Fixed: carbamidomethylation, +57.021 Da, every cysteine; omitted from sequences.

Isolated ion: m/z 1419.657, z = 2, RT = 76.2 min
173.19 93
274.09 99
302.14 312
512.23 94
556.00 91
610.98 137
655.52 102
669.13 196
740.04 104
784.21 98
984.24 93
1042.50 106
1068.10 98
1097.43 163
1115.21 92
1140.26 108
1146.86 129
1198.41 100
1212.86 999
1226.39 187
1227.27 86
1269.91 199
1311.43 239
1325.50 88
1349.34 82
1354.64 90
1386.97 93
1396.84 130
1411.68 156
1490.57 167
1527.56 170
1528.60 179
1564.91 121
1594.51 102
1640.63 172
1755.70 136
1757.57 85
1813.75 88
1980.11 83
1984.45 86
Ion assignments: 984.24 = y8; 1097.43 = y9 +L; 1226.39 = y10 +E; 1325.50 = y11 +V; 1527.56 = y13 +SD; 1640.63 = y14 +L; 1755.70 = y15 +D; 1212.86 = y21(2+); 302.14 = b3 +DGE; 1198.41 = b11; 1311.43 = b12 +L; 1594.51 = b15-18; 274.09 = a3; 512.23 = y4 or b5; 1227.27 = y10 M+1; 1528.60 = y13 M+1
Interpretation: DGELPVEDDIDLSDVELDDLEK[Label:13C(6)15N(2)]DEL
Certainty: confident
Modified residues: a heavy SILAC label on K22; Molecular formula: C113[13C]6H188N24[15N]2O53; Theoretical neutral mass: 2837.2957 Da; Share of listed intensity explained: 54%; Bonds covered: 9 of 24; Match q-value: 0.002

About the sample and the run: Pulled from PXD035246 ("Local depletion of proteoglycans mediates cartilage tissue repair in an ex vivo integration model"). The sample derives from Sus scrofa domesticus. Sample conditions: material: articular cartilage explant; medium: SILAC DMEM with 10% dialyzed FBS, heavy arginine and lysine. Proteins were subjected to digestion with trypsin. Data were collected with HCD fragmentation on Orbitrap Fusion Lumos. MS2 resolution: low (0.5 m/z tolerance).